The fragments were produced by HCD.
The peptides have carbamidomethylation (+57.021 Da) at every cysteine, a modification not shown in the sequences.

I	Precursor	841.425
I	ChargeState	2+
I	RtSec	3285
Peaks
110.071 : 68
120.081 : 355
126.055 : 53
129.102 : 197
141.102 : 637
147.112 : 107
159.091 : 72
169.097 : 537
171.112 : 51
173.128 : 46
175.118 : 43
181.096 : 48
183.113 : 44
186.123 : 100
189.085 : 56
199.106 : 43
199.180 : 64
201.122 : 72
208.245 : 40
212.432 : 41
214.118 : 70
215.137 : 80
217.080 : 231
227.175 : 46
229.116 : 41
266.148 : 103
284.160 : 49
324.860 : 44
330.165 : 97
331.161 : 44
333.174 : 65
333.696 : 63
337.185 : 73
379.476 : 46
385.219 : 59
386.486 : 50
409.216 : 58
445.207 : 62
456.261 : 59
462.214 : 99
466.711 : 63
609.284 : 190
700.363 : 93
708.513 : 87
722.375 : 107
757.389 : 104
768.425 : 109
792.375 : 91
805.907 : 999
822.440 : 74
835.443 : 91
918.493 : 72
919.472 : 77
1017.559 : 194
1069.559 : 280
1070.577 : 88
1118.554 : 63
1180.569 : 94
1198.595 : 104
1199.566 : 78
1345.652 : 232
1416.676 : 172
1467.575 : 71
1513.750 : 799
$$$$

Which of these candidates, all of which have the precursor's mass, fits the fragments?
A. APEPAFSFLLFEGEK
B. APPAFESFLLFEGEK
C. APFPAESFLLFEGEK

Choice B, APPAFESFLLFEGEK. Per candidate, the matched b and y ions number 11 for A, 15 for B and 12 for C.

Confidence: secure
Peak labels: 120.081 imm F; 129.102 y(1)-H2O; 141.102 a(2); 147.112 y(1); 169.097 b(2); 189.085 int(ES-CO); 199.180 int(LL-CO); 217.080 int(ES); 227.175 int(LL); 266.148 b(3); 333.174 y(3); 337.185 b(4); 445.207 int(PAFE); 462.214 y(4); 609.284 y(5); 722.375 y(6); 757.389 y(13)++; 805.907 y(14)++; 835.443 y(7); 1069.559 y(9); 1180.569 y(10)-H2O; 1198.595 y(10); 1345.652 y(11); 1416.676 y(12); 1513.750 y(13)